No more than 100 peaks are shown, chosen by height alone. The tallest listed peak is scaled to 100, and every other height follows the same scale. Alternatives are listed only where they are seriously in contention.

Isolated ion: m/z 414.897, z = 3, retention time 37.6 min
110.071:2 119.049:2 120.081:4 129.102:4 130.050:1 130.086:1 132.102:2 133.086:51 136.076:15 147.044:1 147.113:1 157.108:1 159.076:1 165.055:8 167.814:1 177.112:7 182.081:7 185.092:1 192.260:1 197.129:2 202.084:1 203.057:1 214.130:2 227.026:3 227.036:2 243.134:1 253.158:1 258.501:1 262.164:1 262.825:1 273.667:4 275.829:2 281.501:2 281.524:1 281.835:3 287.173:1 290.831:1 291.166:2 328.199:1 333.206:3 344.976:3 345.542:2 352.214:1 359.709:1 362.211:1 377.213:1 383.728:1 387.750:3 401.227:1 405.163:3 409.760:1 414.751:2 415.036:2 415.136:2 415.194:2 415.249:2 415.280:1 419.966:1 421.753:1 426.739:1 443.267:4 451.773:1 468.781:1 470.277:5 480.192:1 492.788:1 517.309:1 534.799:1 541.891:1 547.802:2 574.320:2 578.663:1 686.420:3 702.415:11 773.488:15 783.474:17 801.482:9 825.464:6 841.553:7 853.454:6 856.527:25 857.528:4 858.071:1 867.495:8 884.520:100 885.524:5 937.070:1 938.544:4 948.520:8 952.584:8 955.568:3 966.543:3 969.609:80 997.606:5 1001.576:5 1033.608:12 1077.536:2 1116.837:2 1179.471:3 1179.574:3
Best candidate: RRNFKVM[Oxidation]IY (90%)
Modifications: oxidation on M7 | Chemical formula: C56H91N17O13S | Monoisotopic mass: 1241.6703 Da | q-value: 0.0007 | Protein match: Caveolae-associated protein 1 (CAVIN1, Q6NZI2) | Location: 148-156 | Measured neutral mass: 1241.669 Da | Residues the ladder does not order: none
Fragment ions: 182.081 -> y1 | 157.108 -> b2 2+ | 214.130 -> b3 2+ | 574.320 -> b4 | 702.415 -> b5 | 801.482 -> b6 | 948.520 -> b7 | 783.474 -> b6-H2O | 884.520 -> b7-CH4SO | 997.606 -> b8-CH4SO | 773.488 -> a6 | 120.081 -> imm. F | 136.076 -> imm. Y | 885.524 -> b7-CH4SO isotope

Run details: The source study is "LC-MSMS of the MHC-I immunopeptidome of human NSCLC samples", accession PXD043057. Organism of origin: Homo sapiens. Experimental condition: material: lung tumor tissue; clinical group: non-small cell lung carcinoma; extract: MHC class I immunoprecipitation (W6/32), eluted peptides. Sample preparation did not include digestion with a protease. MS used: orbitrap.